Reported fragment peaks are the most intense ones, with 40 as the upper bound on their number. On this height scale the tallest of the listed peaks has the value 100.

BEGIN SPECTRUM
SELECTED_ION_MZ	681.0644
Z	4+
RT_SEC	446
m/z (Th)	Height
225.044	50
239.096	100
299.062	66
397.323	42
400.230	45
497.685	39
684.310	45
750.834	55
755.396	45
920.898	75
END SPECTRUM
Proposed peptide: (pyro)-QAQEQHHQQHHQPDQPQQQPQR (low, 60%)
Neutral mass: 2720.228 Da
What each peak is:
m/z 400.230: y3
m/z 750.834: b12++
m/z 920.898: b15++

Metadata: Enzyme used for proteolysis: trypsin. Fragmentation mode: HCD.